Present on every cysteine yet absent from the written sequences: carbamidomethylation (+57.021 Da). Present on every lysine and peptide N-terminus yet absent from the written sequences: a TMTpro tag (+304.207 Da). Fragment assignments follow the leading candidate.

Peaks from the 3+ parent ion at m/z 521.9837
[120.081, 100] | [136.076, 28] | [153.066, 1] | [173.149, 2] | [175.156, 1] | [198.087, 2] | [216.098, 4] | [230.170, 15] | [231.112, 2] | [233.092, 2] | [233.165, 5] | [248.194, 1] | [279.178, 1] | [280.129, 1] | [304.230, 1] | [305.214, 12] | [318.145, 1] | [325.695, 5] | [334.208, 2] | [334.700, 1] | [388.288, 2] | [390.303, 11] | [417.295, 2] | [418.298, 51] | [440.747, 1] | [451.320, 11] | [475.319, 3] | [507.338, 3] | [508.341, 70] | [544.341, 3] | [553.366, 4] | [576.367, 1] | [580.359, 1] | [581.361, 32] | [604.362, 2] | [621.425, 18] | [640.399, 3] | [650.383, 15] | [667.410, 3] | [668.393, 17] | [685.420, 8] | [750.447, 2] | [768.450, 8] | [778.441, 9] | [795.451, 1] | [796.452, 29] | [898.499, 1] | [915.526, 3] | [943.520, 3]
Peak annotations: F immonium = 120.081; Y immonium = 136.076; int SQ-H2O = 198.087; int SQ = 216.098; cleaved tag = 305.214; a1 = 390.303; b1 = 418.298; y1 = 451.320; y2 = 508.341; a2 = 553.366; b2 = 581.361; y3 = 621.425; a3 = 640.399; b3-H2O = 650.383; b3 = 668.393; b4-H2O = 778.441; b4 = 796.452; a5 = 915.526; b5 = 943.520
Likeliest peptide: LYSQFLGK
Conf.: 99%
Monoisotopic mass: 1562.9318 Da; Error: -1.6 ppm; Backbone bonds with an ion: 7 of 7; Protein's organism: Homo sapiens; Measured neutral mass: 1562.929 Da; Stretches of unproven order: none

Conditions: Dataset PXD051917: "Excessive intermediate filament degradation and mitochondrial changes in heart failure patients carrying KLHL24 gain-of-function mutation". The biological source of the sample is Homo sapiens. enzyme=trypsin. Spectra were recorded on Orbitrap Exploris 480 using HCD fragmentation.